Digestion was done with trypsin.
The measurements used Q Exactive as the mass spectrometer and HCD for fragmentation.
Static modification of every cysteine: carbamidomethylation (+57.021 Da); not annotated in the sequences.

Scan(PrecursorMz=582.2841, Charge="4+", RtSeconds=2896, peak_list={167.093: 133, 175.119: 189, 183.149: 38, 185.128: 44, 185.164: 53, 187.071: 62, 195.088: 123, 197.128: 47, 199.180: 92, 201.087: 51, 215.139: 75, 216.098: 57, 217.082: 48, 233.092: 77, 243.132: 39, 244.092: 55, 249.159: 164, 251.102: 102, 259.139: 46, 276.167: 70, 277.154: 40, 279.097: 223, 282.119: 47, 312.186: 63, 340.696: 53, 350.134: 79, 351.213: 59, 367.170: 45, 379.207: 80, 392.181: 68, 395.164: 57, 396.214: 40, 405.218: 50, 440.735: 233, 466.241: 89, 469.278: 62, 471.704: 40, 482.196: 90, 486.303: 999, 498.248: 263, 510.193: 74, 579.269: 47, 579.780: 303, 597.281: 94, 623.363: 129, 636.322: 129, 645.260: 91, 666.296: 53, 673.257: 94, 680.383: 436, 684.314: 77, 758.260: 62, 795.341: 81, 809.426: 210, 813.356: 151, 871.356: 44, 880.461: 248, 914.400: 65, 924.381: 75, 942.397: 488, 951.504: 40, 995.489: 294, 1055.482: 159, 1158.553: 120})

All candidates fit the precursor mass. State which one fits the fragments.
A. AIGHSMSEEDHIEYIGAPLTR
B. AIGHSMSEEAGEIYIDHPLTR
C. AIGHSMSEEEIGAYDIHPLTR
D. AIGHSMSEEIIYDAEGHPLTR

D, namely AIGHSMSEEIIYDAEGHPLTR. The counts of b and y ions that match are 11 for A, 13 for B, 13 for C and 25 for D.

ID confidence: 99%
Fragment annotation: {"486.303": "y4", "942.397": "b9", "680.383": "y6", "579.780": "y10++", "995.489": "y9", "498.248": "y9++", "880.461": "y8", "440.735": "y8++", "279.097": "YD internal", "809.426": "y7", "175.119": "y1", "249.159": "IY-CO internal", "1055.482": "b10", "813.356": "b8", "167.093": "GH-CO internal", "623.363": "y5", "636.322": "y11++", "195.088": "GH internal", "1158.553": "y10", "251.102": "YD-CO internal", "597.281": "b6", "466.241": "b5", "795.341": "b8-H2O", "379.207": "b4", "350.134": "YDA internal", "684.314": "b7", "924.381": "b9-H2O", "215.139": "LT internal", "276.167": "y2", "392.181": "IYD internal", "914.400": "a9", "312.186": "y5++", "469.278": "y4-NH3", "187.071": "DA internal", "351.213": "a4", "395.164": "AEGH internal", "340.696": "y6++", "666.296": "b7-H2O", "201.087": "AE internal", "405.218": "y7++", "217.082": "SE internal", "282.119": "GHS internal", "579.269": "b6-H2O", "197.128": "LT-H2O internal", "259.139": "y2-NH3", "185.128": "b2", "471.704": "b9++", "277.154": "IY internal", "396.214": "y7-H2O++", "243.132": "EI internal"}